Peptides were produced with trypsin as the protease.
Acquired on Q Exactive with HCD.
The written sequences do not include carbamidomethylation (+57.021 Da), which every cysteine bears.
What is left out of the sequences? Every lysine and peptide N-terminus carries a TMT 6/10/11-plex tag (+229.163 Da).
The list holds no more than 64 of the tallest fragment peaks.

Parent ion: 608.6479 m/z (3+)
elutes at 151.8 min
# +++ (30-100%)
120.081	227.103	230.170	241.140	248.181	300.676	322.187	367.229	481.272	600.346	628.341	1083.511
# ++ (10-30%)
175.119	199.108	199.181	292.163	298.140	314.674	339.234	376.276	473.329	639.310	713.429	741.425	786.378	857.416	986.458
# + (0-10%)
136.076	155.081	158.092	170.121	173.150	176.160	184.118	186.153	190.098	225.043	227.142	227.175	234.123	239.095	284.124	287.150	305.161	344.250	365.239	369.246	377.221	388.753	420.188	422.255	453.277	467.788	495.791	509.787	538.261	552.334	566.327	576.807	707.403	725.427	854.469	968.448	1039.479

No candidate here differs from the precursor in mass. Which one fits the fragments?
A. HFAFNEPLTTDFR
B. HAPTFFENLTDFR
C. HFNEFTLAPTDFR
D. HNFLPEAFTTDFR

(D)
Looking at matched b and y ions, we get 6 for A, 5 for B, 7 for C and 15 for D.

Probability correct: 99%
Peaks accounted for: 322.187 -> y2 | 120.081 -> immonium F | 481.272 -> b2 | 230.170 -> tag ion | 628.341 -> b3 | 241.140 -> b2^2+ | 367.229 -> b1 | 1083.511 -> y9 | 600.346 -> a3 | 227.103 -> int(PE) | 857.416 -> y7 | 314.674 -> b3^2+ | 741.425 -> b4 | 298.140 -> int(PEA) | 175.119 -> y1 | 199.108 -> int(PE-CO) | 986.458 -> y8 | 786.378 -> y6 | 713.429 -> a4 | 639.310 -> y5 | 339.234 -> a1 | 453.277 -> a2 | 158.092 -> y1-NH3 | 305.161 -> y2-NH3 | 538.261 -> y4 | 184.118 -> b1^2+ | 968.448 -> y8-H2O | 420.188 -> y3-NH3